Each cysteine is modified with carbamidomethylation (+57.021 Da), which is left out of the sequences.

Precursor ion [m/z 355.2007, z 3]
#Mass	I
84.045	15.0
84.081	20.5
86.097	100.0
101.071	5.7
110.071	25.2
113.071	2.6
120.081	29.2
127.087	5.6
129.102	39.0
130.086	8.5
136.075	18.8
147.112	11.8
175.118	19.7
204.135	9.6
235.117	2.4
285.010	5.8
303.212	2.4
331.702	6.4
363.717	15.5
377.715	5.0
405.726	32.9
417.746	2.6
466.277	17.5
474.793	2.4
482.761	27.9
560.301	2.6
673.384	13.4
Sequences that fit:
1) VGPHLDLQGK, probability 0.99
PTMs: none
Formula: C47H78N14O14
Mass error: -1.8 ppm
Explained intensity: 70%
Backbone bonds with an ion: 6 of 9
Protein match: tRNA U34 carboxymethyltransferase (cmoB, Q88MX8)
Stretches of unproven order: G2-P3, D6-Q8
Interpreted peaks:
| m/z | ion |
|---|---|
| 147.11 | y1 |
| 204.14 | y2 |
| 560.30 | y5 |
| 673.38 | y6 |
| 405.73 | y7 2+ |
| 482.76 | y9 2+ |
| 130.09 | y1-NH3 |
| 129.10 | a2 |
| 235.12 | PH internal |
| 84.05 | imm(Q-NH3) |
| 84.08 | imm(K-NH3) |
| 86.10 | imm(L/I) |
| 101.07 | imm(Q) |
| 110.07 | imm(H) |

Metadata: The sample under study is from Pseudomonas putida KT2440. The sample: strain: PaW85 (KT2440 isogenic); material: whole cells; genotype: wild type; medium: M9 glucose + casamino acids; time: mid-log phase. Digestion of the proteins employed trypsin. What were the spectra measured on? LTQ Orbitrap XL.